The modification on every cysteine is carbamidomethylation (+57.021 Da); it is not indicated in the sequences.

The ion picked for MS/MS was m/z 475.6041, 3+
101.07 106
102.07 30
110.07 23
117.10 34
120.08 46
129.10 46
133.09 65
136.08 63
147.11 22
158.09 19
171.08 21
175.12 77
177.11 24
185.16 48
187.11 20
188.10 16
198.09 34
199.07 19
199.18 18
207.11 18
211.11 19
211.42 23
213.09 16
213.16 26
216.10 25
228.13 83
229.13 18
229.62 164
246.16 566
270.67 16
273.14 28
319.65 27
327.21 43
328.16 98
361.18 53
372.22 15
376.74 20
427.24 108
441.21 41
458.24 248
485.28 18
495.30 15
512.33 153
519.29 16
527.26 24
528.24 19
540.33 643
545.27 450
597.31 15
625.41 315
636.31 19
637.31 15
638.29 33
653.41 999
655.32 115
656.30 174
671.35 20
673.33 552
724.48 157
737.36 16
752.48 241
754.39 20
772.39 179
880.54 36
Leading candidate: RVGGGLLVQSPDAR
How sure: secure, 99%
Theoretical neutral mass: 1423.7896 Da | Organism: Cupriavidus necator | Measured neutral mass: 1423.790 Da | Residues whose order the peaks leave open: R1-G5
Annotated peaks: imm. Q 101.07, b2-NH3 2+ 120.08, y1-NH3 158.09, y1 175.12, int LV-CO 185.16, int QS-CO 188.10, int QS-H2O 198.09, int PD 213.09, int LV 213.16, int QS 216.10, int VQ 228.13, y2-NH3 229.13, y4 2+ 229.62, y2 246.16, b6 2+ 270.67, y5 2+ 273.14, b7 2+ 327.21, y6-H2O 2+ 328.16, y3 361.18, b8 2+ 376.74, b5 427.24, y4-NH3 441.21, y4 458.24, a6 512.33, y10-H2O 2+ 519.29, y5-H2O 527.26, y5-NH3 528.24, b6 540.33, y5 545.27, a7 625.41, b7 653.41, y6-H2O 655.32, y6-NH3 656.30, y6 673.33, a8 724.48, b8 752.48, y7-H2O 754.39, y7 772.39, b9 880.54

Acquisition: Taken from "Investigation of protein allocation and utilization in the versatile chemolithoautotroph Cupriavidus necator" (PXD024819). The sample under study is from Cupriavidus necator H16. Proteolysis was carried out with trypsin. Note that the data were acquired on Q Exactive HF with HCD fragmentation.